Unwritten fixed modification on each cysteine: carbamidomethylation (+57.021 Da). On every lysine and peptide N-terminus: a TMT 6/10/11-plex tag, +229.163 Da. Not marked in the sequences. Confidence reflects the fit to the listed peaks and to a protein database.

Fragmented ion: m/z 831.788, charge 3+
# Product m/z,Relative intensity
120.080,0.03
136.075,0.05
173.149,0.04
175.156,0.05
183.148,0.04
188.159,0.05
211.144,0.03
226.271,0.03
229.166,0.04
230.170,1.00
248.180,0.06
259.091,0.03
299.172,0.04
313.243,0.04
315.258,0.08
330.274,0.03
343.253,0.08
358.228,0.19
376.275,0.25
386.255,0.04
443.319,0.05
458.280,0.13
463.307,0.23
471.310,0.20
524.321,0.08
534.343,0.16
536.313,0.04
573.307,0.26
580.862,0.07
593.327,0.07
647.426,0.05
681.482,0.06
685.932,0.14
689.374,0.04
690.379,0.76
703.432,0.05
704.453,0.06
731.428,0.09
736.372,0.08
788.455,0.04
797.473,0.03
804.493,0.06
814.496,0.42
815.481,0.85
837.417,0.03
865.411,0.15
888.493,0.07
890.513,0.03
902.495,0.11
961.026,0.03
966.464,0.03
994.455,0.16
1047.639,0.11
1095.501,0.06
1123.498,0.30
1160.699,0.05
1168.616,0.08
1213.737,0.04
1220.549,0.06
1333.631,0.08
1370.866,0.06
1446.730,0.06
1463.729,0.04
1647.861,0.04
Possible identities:
  IDDYEEEPILKPGCK | confident
PTMs: only the fixed ones
Chemical formula: C103[13C]12H184N21[15N]3O34S
Backbone bonds with an ion: 13 of 14
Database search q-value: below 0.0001
From protein: Ubiquitin carboxyl-terminal hydrolase 34 (USP34, Q70CQ2)
Protein positions: 1718-1732
Taxon: Homo sapiens
Observed mass: 2492.342 Da
Order taken from the database: G13-C14
Labelled peaks:
136.075	Imm-Y
183.148	internal-PI-CO
211.144	internal-PI
230.170	tag ion
259.091	internal-EE
315.258	a1
343.253	b1
376.275	y1
458.280	b2
524.321	y5^2
573.307	b3
580.862	y6^2
593.327	y3
681.482	internal-PILK
685.932	y8^2
690.379	y4
736.372	b4
837.417	a5
865.411	b5
902.495	b11^2
961.026	y12^2
966.464	a6
994.455	b6
1047.639	y5
1095.501	a7
1123.498	b7
1220.549	b8
1333.631	b9
1370.866	y8

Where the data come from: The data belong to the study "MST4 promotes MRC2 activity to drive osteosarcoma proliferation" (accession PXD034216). In terms of species, the sample is from Homo sapiens. The sample: strain: SaOS-2; material: osteosarcoma cells; tmt mix: MST4 overexpression and empty vector control, three replicates each. Cleavage enzyme: trypsin. The instrument was Orbitrap Fusion, and the fragmentation method was HCD.